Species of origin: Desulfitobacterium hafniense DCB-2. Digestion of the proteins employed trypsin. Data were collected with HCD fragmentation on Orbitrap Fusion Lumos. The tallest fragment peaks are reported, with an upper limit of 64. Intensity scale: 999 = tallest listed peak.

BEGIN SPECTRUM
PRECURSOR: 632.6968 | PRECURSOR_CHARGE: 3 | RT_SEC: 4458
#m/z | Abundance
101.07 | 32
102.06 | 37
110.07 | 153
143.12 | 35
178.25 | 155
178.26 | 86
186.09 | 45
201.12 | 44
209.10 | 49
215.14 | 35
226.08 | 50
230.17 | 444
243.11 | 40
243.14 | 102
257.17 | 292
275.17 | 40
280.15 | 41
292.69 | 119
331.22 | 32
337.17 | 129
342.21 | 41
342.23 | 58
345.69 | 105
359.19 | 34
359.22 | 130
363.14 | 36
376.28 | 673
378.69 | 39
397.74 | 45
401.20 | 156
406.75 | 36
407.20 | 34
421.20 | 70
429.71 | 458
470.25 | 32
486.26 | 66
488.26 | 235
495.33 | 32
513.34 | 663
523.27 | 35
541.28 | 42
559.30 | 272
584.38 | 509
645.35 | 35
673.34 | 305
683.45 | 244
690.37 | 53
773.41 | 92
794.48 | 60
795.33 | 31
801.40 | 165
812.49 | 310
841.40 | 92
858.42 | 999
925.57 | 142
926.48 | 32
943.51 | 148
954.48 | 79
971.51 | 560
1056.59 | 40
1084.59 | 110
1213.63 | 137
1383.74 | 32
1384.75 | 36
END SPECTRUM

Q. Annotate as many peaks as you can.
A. 101.07: immonium Q | 102.06: immonium E | 110.07: immonium H | 186.09: int AN | 209.10: int AH | 215.14: int IE-CO | 230.17: tag ion | 243.11: int NQ | 243.14: int IE | 257.17: y(2)(2+) | 292.69: y(3)(2+) | 331.22: a(1) | 342.21: int IEV | 342.23: y(4)(2+) | 359.22: b(1) | 376.28: y(1) | 397.74: y(5)-H2O(2+) | 406.75: y(5)(2+) | 470.25: b(2)-H2O | 488.26: b(2) | 495.33: y(2)-H2O | 513.34: y(2) | 541.28: b(3)-H2O | 559.30: b(3) | 584.38: y(3) | 645.35: a(4) | 673.34: b(4) | 683.45: y(4) | 773.41: a(5) | 794.48: y(5)-H2O | 801.40: b(5) | 812.49: y(5) | 841.40: b(6)-NH3 | 858.42: b(6) | 925.57: y(6) | 943.51: a(7) | 954.48: b(7)-NH3 | 971.51: b(7) | 1056.59: a(8) | 1084.59: b(8) | 1213.63: b(9) | 1383.74: b(11) | 1384.75: b(11) isotope

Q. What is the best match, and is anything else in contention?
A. (tmt)-Q(deam)EANQGLIEVAHK(tmt)
Probability correct: 99%

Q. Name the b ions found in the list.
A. b1, b2, b3, b4, b5, b6, b7, b8, b9 and b11.